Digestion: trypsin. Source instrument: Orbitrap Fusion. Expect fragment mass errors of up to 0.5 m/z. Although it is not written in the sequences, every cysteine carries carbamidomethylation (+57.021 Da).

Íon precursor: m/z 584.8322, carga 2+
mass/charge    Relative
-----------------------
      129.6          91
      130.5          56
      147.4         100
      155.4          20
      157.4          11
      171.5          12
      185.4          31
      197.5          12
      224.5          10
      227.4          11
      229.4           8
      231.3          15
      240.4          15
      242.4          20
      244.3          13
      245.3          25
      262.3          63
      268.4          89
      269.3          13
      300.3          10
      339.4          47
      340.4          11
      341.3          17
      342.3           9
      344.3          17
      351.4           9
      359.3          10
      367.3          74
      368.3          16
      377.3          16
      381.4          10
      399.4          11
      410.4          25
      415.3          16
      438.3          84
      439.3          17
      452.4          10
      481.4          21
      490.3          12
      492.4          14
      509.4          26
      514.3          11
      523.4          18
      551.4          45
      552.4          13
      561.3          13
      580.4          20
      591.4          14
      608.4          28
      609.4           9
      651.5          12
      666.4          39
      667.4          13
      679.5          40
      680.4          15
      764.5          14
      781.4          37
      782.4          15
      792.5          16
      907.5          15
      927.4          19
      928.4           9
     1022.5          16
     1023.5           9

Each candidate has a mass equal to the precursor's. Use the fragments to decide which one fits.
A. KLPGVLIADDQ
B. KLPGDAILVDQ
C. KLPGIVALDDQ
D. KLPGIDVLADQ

Chosen: C (KLPGIVALDDQ).

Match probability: 0.99
Peaks accounted for: 147.4 y_1, 262.3 y_2, 377.3 y_3, 490.3 y_4, 561.3 y_5, 927.4 y_9, 242.4 b_2, 339.4 b_3, 509.4 b_5, 608.4 b_6, 679.5 b_7, 792.5 b_8, 907.5 b_9, 359.3 y_3-H2O, 492.4 b_5-NH3, 591.4 b_6-NH3, 1022.5 b_10 or y_10-H2O, 609.4 b_6 M+1, 680.4 b_7 M+1, 928.4 y_9 M+1